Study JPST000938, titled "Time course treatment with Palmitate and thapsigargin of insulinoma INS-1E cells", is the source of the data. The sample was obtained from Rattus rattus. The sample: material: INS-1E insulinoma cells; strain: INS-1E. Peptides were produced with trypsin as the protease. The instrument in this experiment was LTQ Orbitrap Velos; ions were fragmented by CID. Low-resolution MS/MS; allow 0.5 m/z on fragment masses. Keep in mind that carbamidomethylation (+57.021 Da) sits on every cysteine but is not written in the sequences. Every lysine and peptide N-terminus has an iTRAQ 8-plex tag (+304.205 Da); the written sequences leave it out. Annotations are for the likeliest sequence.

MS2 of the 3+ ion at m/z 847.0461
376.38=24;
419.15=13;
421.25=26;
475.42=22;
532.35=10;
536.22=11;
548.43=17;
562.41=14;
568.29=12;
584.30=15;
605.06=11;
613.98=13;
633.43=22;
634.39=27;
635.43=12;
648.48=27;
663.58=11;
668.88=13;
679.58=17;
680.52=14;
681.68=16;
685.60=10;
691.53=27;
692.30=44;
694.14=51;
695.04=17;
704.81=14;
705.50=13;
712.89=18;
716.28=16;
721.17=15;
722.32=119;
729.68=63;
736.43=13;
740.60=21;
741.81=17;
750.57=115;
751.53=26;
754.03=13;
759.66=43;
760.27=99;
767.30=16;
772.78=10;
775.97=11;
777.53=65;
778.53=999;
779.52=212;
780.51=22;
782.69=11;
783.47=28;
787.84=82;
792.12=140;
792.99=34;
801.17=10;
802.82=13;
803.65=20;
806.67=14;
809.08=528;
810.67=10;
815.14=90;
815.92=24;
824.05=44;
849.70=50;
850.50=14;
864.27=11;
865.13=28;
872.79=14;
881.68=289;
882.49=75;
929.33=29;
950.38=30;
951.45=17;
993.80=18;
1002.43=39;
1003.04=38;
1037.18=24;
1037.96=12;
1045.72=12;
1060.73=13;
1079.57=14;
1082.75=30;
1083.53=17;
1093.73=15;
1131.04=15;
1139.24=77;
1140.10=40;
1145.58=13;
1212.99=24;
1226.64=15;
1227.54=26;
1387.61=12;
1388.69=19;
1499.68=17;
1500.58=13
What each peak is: y14++ = 881.68; b2 +AV = 475.42; b5 +STD = 778.53; b15++ = 1002.43; b17++ +CL = 1139.24; b18+++ +M[Oxidation] = 809.08; b5-H2O = 760.27; b16+++ or y18+++ = 722.32; b5 iso1 = 779.52
Proposed sequence: AVSTDPPHHDHNDEFCLM[Oxidation]P
Est. probability: 99%
Next best: none
Formula: C101[13C]7H159N30[15N]O36S2; Mass error: -1.8 ppm; Explained intensity: 52%; From protein: Protein BEX1-like (Bex1, A0A096MIT8)